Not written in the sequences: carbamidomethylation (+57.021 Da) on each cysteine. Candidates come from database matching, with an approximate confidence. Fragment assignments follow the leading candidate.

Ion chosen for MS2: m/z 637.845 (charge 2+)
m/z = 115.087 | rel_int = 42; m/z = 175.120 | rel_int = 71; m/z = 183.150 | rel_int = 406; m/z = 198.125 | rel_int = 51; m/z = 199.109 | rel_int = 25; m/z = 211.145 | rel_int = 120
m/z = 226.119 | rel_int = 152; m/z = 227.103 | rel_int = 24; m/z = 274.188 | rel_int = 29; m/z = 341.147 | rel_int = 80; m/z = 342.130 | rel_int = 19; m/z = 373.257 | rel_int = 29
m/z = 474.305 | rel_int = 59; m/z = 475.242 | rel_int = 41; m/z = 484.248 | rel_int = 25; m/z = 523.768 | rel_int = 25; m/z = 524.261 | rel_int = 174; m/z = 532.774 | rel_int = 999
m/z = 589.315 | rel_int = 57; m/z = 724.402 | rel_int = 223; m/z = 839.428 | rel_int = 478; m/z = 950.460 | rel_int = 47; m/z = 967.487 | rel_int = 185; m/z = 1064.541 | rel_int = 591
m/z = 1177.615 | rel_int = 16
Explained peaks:
ion	m/z
y(1) +R	175.120
y(2) +V	274.188
y(3) +V	373.257
y(4) +T	474.305
y(6) +SY	724.402
y(7) +D	839.428
y(8) +Q	967.487
y(8)²⁺	484.248
y(9) +P	1064.541
y(9)²⁺	532.774
y(10) +L	1177.615
y(10)²⁺	589.315
b(2) +PL	211.145
y(8)-NH3	950.460
y(8)-H2O²⁺	475.242
y(9)-H2O²⁺	523.768
y(9)-NH3²⁺	524.261
a(2)	183.150
int PQ-CO	198.125
int PQ	226.119
int PQD	341.147
Match: PLPQDSYTVVR
Probability: 99%
Backbone bonds with an ion: 9 of 10

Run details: Species of origin: Homo sapiens. Protease for the digest: trypsin. Fragmentation used: HCD.